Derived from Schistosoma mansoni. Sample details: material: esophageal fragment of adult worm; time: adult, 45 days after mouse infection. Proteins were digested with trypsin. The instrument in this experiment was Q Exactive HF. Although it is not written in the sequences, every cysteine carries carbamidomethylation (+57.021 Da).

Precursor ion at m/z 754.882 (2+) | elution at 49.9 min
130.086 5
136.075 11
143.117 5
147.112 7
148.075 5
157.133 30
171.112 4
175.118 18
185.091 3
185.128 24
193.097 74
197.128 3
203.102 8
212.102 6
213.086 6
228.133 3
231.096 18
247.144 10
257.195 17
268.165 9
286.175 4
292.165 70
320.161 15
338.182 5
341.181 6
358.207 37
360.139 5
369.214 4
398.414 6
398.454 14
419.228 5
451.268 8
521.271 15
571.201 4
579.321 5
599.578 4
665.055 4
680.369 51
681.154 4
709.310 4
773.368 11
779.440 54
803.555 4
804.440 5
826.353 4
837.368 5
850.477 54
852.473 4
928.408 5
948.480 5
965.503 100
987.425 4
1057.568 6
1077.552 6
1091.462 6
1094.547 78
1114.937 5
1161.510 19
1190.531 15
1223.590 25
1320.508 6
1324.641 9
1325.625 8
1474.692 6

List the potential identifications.
1. ALTEEN[Deamidated]AVTQLYR (prob. 99%)

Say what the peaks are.
Y immonium (136.075) | int AV-CO (143.117) | a2 (157.133) | int AV (171.112) | y1 (175.118) | b2 (185.128) | int TE-CO (203.102) | int TE-H2O (213.086) | int TE (231.096) | b3-H2O (268.165) | b3 (286.175) | y2 (338.182) | int TEE (360.139) | y3 (451.268) | y4 (579.321) | y5 (680.369) | y6 (779.440) | y7 (850.477) | y8-NH3 (948.480) | y8 (965.503) | y9 (1094.547) | y10 (1223.590) | y11 (1324.641)

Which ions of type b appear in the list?
b2 and b3.

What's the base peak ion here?
Assignment for m/z 965.503: y8, i.e. the last 8 residues (NAVTQLYR), charge 1+.

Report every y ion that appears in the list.
y1, y2, y3, y4, y5, y6, y7, y8, y9, y10 and y11.